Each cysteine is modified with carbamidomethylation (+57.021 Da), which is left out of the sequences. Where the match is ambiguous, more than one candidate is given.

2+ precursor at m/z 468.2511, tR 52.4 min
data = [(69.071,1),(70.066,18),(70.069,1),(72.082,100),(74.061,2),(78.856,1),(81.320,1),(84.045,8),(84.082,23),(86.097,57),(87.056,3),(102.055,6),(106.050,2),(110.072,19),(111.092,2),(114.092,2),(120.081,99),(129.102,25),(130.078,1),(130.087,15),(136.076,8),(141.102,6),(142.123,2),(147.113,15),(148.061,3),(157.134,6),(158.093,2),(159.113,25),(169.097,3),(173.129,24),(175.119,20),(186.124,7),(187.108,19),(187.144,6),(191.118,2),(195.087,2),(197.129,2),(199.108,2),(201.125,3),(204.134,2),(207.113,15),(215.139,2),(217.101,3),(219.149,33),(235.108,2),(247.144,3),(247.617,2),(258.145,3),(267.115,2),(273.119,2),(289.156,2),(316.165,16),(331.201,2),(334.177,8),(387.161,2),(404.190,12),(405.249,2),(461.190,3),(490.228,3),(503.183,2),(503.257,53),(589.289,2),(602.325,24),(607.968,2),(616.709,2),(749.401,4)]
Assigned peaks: [(175.119, "y1"), (404.190, "y3"), (503.257, "y4"), (602.325, "y5"), (749.401, "y6"), (187.108, "b2"), (334.177, "b3"), (158.093, "y1-NH3"), (273.119, "y2-NH3"), (387.161, "y3-NH3"), (169.097, "b2-H2O"), (316.165, "b3-H2O"), (159.113, "a2"), (207.113, "SF-CO internal"), (219.149, "FV-CO internal"), (235.108, "SF internal"), (247.144, "FV internal"), (72.082, "V immonium"), (87.056, "N immonium"), (120.081, "F immonium")]
Top candidate: VSFVVNDR
Certainty: confident, 99%
Modified residues: none
Chemical formula: C41H66N12O13
Bonds covered: 5 of 7
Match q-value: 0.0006
Observed mass: 934.488 Da

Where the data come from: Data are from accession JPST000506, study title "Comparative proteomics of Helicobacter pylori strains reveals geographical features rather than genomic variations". The study profiles the whole proteomes of 7 Helicobacter pylori strains by LC-MS/MS. It searches the data against a non-redundant tryptic peptide database built from 52 sequenced H. pylori genomes, so that strains without a sequenced genome can also be analysed. Strains are clustered by proteome profile and compared with genome-based clustering, and phosphorylation sites are identified. Experimental condition: organism: Helicobacter pylori. The protease used was trypsin.